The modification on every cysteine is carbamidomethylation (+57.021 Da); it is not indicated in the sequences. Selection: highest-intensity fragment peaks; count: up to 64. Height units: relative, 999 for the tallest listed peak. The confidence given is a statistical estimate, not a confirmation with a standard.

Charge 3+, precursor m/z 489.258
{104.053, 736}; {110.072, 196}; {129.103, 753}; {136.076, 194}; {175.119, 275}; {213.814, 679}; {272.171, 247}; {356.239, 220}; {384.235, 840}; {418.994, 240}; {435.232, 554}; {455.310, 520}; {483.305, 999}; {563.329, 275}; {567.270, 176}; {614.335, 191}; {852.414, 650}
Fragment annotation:
175.12,y1 +R
272.17,y2 +P
435.23,y3 +Y
563.33,y4 +K
852.41,y7 +SSD
384.24,b4
483.31,b5 +V
614.34,b6 +M
356.24,a4
455.31,a5
104.05,immonium M
136.08,immonium Y
Candidate sequences:
- RGGLVMSSDKYPR (99%)
Mods: none
Formula: C62H104N20O19S
Theoretical neutral mass: 1464.7507 Da
Bond coverage: 7 of 12
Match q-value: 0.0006
Taxon: Dreissena polymorpha
Observed mass: 1464.752 Da
Order not fixed by the main ion series: R1-L4, S7-D9

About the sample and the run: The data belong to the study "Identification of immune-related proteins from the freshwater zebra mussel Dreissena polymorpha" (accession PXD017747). Species: Dreissena polymorpha. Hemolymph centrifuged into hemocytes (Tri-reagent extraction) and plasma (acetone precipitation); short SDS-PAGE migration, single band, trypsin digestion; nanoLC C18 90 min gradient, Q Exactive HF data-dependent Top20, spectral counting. Proteins were proteolysed with trypsin. Recorded on Q Exactive HF.